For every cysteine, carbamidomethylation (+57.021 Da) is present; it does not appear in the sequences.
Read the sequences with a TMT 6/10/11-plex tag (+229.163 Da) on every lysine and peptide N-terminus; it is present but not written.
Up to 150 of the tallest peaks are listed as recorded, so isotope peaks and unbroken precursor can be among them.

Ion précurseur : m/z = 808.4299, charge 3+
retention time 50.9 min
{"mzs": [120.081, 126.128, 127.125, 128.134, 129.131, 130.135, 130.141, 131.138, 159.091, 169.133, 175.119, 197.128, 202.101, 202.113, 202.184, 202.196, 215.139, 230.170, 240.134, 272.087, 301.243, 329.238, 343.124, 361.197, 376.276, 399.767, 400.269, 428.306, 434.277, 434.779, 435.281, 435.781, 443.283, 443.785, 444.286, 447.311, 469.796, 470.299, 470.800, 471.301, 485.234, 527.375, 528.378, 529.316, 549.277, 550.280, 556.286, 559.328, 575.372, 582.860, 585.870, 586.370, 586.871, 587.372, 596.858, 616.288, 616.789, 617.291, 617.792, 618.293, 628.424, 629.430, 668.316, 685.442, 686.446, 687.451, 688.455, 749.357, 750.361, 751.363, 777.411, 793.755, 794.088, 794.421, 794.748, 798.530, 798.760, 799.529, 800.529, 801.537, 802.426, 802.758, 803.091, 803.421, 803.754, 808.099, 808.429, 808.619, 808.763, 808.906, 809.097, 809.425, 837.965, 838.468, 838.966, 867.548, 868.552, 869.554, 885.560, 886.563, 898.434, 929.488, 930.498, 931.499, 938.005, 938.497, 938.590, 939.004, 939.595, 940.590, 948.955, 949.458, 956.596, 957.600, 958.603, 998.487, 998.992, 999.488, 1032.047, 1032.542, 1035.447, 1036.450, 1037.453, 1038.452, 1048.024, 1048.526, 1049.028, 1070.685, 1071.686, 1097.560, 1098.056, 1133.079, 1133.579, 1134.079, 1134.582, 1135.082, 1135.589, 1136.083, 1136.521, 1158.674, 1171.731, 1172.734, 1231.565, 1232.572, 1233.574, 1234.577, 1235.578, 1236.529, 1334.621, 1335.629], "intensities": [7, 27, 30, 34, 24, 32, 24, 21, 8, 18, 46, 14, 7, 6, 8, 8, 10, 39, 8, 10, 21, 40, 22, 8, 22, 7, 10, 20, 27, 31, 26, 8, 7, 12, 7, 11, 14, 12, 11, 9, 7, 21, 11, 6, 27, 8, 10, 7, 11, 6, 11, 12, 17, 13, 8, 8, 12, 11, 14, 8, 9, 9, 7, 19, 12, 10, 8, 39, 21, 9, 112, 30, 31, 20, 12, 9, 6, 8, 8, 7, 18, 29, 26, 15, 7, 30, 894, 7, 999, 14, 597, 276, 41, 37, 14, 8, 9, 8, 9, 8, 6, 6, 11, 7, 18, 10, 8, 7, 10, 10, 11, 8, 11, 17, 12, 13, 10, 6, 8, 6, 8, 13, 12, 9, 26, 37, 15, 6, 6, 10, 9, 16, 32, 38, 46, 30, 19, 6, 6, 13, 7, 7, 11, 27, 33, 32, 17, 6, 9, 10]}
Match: no peptide assigned

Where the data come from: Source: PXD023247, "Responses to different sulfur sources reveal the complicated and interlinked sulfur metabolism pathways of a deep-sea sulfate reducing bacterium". organism=Oceanidesulfovibrio marinus. Digest: trypsin. Peptides were fragmented with HCD and the spectra were recorded on Q Exactive Plus.